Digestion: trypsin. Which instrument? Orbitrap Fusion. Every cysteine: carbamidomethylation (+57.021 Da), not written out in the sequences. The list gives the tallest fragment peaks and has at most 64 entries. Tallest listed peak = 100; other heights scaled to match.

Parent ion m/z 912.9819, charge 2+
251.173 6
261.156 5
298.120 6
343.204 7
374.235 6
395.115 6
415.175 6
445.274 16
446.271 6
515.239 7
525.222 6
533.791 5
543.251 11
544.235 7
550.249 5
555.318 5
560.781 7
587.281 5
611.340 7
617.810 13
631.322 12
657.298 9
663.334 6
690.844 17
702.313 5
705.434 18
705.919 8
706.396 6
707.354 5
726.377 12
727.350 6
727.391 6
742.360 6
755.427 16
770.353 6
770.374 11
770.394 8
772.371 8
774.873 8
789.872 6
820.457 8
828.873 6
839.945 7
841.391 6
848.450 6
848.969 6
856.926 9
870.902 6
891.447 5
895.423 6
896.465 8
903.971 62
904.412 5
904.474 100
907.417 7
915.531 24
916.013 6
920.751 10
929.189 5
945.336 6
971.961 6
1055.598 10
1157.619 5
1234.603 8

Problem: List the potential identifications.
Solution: EGEVQNIHNVLFALNK
P(correct): 99%

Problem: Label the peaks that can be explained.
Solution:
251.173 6 n/a
261.156 5 y2
298.120 6 n/a
343.204 7 n/a
374.235 6 y3
395.115 6 n/a
415.175 6 b4
445.274 16 y4
446.271 6 n/a
515.239 7 n/a
525.222 6 b5-H2O
533.791 5 n/a
543.251 11 b5
544.235 7 n/a
550.249 5 n/a
555.318 5 n/a
560.781 7 b10++
587.281 5 n/a
611.340 7 n/a
617.810 13 n/a
631.322 12 n/a
657.298 9 n/a
663.334 6 n/a
690.844 17 b12++
702.313 5 n/a
705.434 18 y6
705.919 8 n/a
706.396 6 n/a
707.354 5 n/a
726.377 12 b13++
727.350 6 n/a
727.391 6 n/a
742.360 6 n/a
755.427 16 y13++
770.353 6 n/a
770.374 11 b7
770.394 8 n/a
772.371 8 n/a
774.873 8 n/a
789.872 6 n/a
820.457 8 n/a
828.873 6 n/a
839.945 7 b15++
841.391 6 n/a
848.450 6 y15++
848.969 6 n/a
856.926 9 n/a
870.902 6 n/a
891.447 5 n/a
895.423 6 n/a
896.465 8 n/a
903.971 62 p-H2O++
904.412 5 n/a
904.474 100 p-NH3++
907.417 7 b8
915.531 24 n/a
916.013 6 n/a
920.751 10 n/a
929.189 5 n/a
945.336 6 n/a
971.961 6 n/a
1055.598 10 y9
1157.619 5 n/a
1234.603 8 n/a

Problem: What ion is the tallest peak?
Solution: Assignment for m/z 904.474: p-NH3++, i.e. the whole peptide after loss of ammonia.